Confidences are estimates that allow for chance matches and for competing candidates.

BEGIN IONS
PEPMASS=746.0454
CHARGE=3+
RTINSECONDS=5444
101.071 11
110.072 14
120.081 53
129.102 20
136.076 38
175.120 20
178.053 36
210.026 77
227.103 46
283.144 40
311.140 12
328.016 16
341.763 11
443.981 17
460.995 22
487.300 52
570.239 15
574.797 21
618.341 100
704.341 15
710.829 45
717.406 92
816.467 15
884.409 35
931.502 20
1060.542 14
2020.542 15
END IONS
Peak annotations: 175.12 y1 +R | 487.30 y4 +VNV | 618.34 y5 +M | 717.41 y6 +V | 816.47 y7 +V | 931.50 y8 +D | 1060.54 y9 +E | 311.14 b2 +FY | 704.34 b5 +QHK | 710.83 b11++ | 283.14 a2 | 227.10 int. PE | 570.24 int. PEVED | 101.07 Q immonium | 110.07 H immonium | 120.08 F immonium | 136.08 Y immonium
Suggested sequence: FYQHKFPEVEDVVMVNVR
Conf.: secure
PTMs: none
Molecular formula: C103H154N26O28S
Calculated monoisotopic mass: 2235.1147 Da
Mass error: -0.1 ppm
Matched intensity: 69%
Bond coverage: 9 of 17
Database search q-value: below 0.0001
Protein: Eukaryotic translation initiation factor 2 subunit 1 (EIF2S1, P05198)
Residues: 8-25

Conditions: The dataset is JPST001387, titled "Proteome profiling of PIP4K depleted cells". The biological material was derived from Homo sapiens. Sample conditions: strain: U2OS; material: cells. The proteins had been digested by trypsin. MS used: Q Exactive.